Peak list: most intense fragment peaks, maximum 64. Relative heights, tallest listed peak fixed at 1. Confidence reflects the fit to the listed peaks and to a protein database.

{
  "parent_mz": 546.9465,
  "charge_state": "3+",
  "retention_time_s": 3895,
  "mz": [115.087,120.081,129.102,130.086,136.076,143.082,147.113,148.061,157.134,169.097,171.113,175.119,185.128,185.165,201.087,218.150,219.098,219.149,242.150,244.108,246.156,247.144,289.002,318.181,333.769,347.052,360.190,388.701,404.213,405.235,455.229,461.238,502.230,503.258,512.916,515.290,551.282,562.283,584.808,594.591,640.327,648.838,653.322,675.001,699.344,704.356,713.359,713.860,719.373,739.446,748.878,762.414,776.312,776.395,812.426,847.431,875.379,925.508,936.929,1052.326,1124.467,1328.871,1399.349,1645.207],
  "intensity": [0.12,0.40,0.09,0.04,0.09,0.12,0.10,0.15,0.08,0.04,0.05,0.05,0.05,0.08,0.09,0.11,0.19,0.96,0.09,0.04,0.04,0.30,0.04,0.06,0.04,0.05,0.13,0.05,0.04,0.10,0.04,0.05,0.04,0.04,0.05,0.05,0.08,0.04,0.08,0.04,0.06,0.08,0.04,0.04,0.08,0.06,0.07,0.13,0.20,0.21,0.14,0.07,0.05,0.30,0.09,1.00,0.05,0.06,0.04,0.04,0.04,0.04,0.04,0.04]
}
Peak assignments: 115.087 a2, 129.102 y1-18, 130.086 y1-17, 143.082 b2, 147.113 y1, 218.150 y2, 461.238 y4, 562.283 y5, 584.808 y10^2, 640.327 y11-17^2, 648.838 y11^2, 699.344 y6, 704.356 y12-18^2, 713.359 y12^2, 748.878 y13^2, 812.426 y7, 925.508 y8
Peptide call: AAAEQGWLLHTNEAK
Posterior probability: 0.99
Modifications: none; Monoisotopic mass: 1637.8162 Da; Matched intensity: 19%; Protein match: C-CAP/cofactor C-like domain-containing protein (CHLRE_03g205750v5, A0A2K3DZ21); Residues: 300-314; Protein's organism: Chlamydomonas reinhardtii; Observed mass: 1637.818 Da

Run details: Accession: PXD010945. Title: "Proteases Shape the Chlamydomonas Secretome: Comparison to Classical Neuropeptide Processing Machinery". This sample is of Chlamydomonas reinhardtii origin. Enzyme used for proteolysis: trypsin. Measured on Orbitrap Fusion.